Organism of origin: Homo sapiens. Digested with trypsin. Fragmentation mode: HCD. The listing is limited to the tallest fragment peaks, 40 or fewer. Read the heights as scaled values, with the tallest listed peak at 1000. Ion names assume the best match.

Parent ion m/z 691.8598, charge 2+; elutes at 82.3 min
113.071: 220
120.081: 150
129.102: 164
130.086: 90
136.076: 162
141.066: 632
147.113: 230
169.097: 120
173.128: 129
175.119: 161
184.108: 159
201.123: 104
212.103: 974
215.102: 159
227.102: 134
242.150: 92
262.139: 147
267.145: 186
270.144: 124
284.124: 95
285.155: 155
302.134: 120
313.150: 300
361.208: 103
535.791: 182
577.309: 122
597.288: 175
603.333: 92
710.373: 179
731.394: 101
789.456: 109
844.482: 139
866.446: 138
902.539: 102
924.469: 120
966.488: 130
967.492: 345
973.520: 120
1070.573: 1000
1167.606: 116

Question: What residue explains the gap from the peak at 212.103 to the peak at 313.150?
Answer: A residue mass of 101.048, that of threonine (T), matches the observed gap of 101.047.

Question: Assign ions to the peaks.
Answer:
- 1070.573: y9
- 212.103: b2
- 141.066: b1
- 313.150: b3
- 147.113: y1
- 113.071: a1
- 535.791: y9++
- 710.373: internal PEIQEI
- 597.288: internal PEIQE
- 129.102: y1-H2O
- 215.102: internal VD
- 184.108: a2
- 285.155: a3
- 262.139: y2
- 844.482: y7
- 227.102: internal PE
- 270.144: internal ATP
- 577.309: y10-H2O++
- 973.520: y8
- 361.208: y3
- 731.394: y6
- 603.333: y5
- 242.150: internal IQ
- 130.086: y1-NH3

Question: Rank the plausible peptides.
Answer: [Carbamyl]-PATPEIQEIVDK [99%]

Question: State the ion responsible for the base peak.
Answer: The signal at m/z 1070.573 is annotated y9: the last 9 residues (PEIQEIVDK), charge 1+.